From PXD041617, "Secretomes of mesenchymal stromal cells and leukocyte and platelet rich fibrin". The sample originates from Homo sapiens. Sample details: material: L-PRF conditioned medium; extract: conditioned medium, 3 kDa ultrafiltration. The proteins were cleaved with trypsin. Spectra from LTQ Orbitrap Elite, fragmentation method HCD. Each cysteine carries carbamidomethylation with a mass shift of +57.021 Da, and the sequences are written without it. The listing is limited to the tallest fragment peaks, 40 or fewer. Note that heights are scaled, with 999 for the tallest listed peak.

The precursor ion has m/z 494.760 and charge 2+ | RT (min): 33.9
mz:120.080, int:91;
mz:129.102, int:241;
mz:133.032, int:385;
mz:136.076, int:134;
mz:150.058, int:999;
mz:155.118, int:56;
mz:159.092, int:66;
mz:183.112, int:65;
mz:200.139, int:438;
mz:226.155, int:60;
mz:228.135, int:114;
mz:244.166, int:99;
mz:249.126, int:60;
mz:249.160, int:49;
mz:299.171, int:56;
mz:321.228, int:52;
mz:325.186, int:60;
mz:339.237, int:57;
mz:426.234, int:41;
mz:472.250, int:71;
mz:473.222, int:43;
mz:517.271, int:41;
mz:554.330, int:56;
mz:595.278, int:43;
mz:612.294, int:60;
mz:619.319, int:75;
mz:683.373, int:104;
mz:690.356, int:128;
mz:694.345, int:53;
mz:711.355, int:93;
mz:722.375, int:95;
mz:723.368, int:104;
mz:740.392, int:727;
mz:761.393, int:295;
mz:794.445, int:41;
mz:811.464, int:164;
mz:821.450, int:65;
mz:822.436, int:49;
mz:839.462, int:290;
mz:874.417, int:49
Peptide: KPLNTEGVM
Estimated confidence: very strong, 99%
Molecular formula: C42H73N11O14S | Calculated mass: 987.5059 Da | Matched intensity: 62% | Bond coverage: 6 of 8 | Source protein: Coagulation factor XIII A chain (F13A1, P00488) | Protein positions: 505-513 | Protein's organism: Homo sapiens | Peptide ends: one end was not made by the enzyme | Stretches of unproven order: K1-P2, N4-T5
Peak assignments: 150.058: y1 | 200.139: int LN-CO | 226.155: b2 | 228.135: int LN | 249.126: y2 | 321.228: b3-H2O | 325.186: int PLN | 339.237: b3 | 426.234: int PLNT | 554.330: b5 | 612.294: int PLNTEG | 683.373: b6 | 722.375: b7-H2O | 723.368: b7-NH3 | 740.392: b7 | 811.464: a8 | 821.450: b8-H2O | 822.436: b8-NH3 | 839.462: b8